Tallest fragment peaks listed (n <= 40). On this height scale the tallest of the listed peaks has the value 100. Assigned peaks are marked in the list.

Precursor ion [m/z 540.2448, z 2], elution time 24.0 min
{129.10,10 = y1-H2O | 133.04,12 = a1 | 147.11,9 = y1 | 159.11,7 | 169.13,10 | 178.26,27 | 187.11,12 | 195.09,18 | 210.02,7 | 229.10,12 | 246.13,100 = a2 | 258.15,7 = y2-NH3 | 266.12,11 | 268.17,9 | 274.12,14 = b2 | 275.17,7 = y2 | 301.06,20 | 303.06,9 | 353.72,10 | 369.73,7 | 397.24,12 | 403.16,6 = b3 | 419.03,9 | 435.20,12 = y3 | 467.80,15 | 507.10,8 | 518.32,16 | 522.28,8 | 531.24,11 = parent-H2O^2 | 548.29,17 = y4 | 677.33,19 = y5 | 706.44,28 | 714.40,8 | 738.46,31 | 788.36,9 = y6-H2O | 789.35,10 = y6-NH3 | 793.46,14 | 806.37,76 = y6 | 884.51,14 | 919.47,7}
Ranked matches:
- C[+57.0215]IEELC[+57.0215]QK (prob. 99%)
Modified residues: carbamidomethylation on C1 and carbamidomethylation on C6 | Theoretical neutral mass: 1078.4787 Da | Precursor error: -3.4 ppm | Cleavages seen: 6 of 7 | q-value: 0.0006 | Organism: Mus musculus | Neutral mass: 1078.475 Da | Residues the ladder does not order: C1-I2

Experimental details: The sample was sourced from Mus musculus. Conditions of this sample: material: testis; time: adult; extract: 80S ribosome (monosome) proteins. enzyme=trypsin. Precursors were fragmented using HCD; instrument: Orbitrap Fusion Lumos.